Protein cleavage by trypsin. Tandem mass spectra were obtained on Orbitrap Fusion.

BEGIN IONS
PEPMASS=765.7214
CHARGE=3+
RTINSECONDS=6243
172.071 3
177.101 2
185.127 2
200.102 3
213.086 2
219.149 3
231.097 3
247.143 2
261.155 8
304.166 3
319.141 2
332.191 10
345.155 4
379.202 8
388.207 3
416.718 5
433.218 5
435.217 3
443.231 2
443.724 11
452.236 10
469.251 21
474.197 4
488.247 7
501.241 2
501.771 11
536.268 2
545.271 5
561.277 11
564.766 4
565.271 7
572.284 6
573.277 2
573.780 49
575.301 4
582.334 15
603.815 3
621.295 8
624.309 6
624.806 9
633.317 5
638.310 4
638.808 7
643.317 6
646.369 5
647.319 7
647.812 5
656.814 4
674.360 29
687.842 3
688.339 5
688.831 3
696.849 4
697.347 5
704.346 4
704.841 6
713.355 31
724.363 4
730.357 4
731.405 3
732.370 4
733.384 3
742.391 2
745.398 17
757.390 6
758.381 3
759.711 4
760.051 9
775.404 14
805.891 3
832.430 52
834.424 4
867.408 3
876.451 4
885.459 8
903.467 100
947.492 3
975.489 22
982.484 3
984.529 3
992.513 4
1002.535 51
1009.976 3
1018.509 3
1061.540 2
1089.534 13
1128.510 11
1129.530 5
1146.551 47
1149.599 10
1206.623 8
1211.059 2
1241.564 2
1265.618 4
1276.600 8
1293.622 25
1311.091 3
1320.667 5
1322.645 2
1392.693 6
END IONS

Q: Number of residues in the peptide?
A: The peptide has 21 residues.

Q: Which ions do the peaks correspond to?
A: 261.155 = y3; 332.191 = y4; 469.251 = y5; 582.334 = y6; 745.398 = y7; 832.430 = y8; 416.718 = y8^2; 903.467 = y9; 452.236 = y9^2; 1002.535 = y10; 501.771 = y10^2; 1149.599 = y11; 575.301 = y11^2; 1206.623 = y12; 603.815 = y12^2; 1320.667 = y13; 433.218 = b3; 561.277 = b4; 674.360 = b5; 775.404 = b6; 388.207 = b6^2; 975.489 = b8; 488.247 = b8^2; 1089.534 = b9; 545.271 = b9^2; 1146.551 = b10; 573.780 = b10^2; 1293.622 = b11; 647.319 = b11^2; 1392.693 = b12; 696.849 = b12^2; 732.370 = b13^2; 982.484 = b17^2; 885.459 = y9-18; 443.231 = y9-18^2; 984.529 = y10-18; 757.390 = b6-18; 758.381 = b6-17; 379.202 = b6-18^2; 443.724 = b7-18^2; 536.268 = b9-18^2; 1129.530 = b10-17; 565.271 = b10-17^2; 1276.600 = b11-17; 638.310 = b11-18^2; 687.842 = b12-18^2; 688.339 = b12-17^2; 646.369 = a5; 947.492 = a8; 1061.540 = a9; 1265.618 = a11; 759.711 = p-18^3; 760.051 = p-17^3; 172.071 = internal NG; 213.086 = internal TE-18; 219.149 = internal FV-28; 231.097 = internal TE; 247.143 = internal FV; 304.166 = internal GFV; 319.141 = internal NGF; 501.241 = internal SYIH; 697.347 = b12^2+i

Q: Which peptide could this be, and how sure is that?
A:
* RFEQITEANGFVASYIHAGGK (0.99)

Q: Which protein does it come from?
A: Elongation factor Ts (tsf, C0D9G5, [Clostridium] asparagiforme), residues 145 to 165.

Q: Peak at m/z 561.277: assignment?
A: For m/z 561.277, the assignment is b4: the first 4 residues (RFEQ), charge 1+.

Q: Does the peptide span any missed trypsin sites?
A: Yes, 1: after R1.